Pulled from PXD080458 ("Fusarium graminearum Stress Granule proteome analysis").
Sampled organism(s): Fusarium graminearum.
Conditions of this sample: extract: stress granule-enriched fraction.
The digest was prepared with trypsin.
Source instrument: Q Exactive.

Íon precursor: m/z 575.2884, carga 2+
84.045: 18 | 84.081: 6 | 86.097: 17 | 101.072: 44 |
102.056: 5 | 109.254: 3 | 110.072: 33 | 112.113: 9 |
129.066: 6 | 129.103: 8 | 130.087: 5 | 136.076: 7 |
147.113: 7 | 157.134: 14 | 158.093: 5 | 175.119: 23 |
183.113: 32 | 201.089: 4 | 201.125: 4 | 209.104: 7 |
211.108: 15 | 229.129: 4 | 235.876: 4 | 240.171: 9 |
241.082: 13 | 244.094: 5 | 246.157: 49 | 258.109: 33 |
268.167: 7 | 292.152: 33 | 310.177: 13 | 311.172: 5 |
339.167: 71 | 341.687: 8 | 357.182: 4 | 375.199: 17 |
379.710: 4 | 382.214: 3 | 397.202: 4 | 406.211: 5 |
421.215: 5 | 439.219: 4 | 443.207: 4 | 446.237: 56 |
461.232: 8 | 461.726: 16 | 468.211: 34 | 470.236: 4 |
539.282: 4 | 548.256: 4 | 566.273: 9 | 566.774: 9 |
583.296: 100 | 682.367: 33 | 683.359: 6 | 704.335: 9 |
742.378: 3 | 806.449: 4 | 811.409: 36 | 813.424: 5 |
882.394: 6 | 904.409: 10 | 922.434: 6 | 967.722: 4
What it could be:
- [-17.0265]-QVQEVHAEAR [0.99]
PTMs: cyclisation to pyroglutamate on the N-terminus | Theoretical neutral mass: 1148.5574 Da | Backbone bonds with an ion: 8 of 9 | Neutral mass: 1148.562 Da | Order taken from the database: Q1-V2
Explained peaks:
  175.119 y1
  246.157 y2
  375.199 y3
  446.237 y4
  583.296 y5
  292.152 y5++
  682.367 y6
  341.687 y6++
  811.409 y7
  406.211 y7++
  470.236 y8++
  211.108 b2
  339.167 b3
  468.211 b4
  704.335 b6
  158.093 y1-NH3
  229.129 y2-NH3
  397.202 y7-H2O++
  922.434 y8-NH3
  461.232 y8-H2O++
  461.726 y8-NH3++
  84.045 a1
  183.113 a2
  311.172 a3
  566.774 precursor-NH3++
  201.089 internal AE
  209.104 internal HA
  258.109 internal QE
  101.072 imm(Q)
  102.056 imm(E)
  110.072 imm(H)